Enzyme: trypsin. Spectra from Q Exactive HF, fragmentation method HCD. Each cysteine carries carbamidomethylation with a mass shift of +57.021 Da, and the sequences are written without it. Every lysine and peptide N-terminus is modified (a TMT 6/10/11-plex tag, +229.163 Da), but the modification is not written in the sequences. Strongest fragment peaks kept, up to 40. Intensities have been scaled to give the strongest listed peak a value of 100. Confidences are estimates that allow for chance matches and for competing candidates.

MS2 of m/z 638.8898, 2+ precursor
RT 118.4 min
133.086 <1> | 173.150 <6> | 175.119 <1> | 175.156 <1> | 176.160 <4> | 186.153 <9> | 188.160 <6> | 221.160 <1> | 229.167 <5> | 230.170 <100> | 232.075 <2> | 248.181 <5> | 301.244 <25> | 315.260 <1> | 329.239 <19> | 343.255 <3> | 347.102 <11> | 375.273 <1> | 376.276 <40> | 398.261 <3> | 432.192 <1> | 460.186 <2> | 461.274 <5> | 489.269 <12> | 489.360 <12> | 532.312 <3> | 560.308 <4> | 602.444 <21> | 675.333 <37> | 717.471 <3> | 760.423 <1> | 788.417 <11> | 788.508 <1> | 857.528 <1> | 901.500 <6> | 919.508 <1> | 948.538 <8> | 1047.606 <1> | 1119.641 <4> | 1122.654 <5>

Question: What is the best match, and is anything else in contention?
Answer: VCADLIK
How sure: very high, 99%
Close rivals: nothing close

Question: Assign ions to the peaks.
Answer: y1 376.276, y2 489.360, y3 602.444, y4 717.471, y5 788.508, y6 948.538, b1 329.239, b2 489.269, b3 560.308, b4 675.333, b5 788.417, b6 901.500, a1 301.244, a2 461.274, a3 532.312, a5 760.423, internal CA 232.075, internal CAD 347.102, internal CADL 460.186, whole tag 230.170

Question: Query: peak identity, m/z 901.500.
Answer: Assignment for m/z 901.500: b6, i.e. the first 6 residues (VCADLI), charge 1+.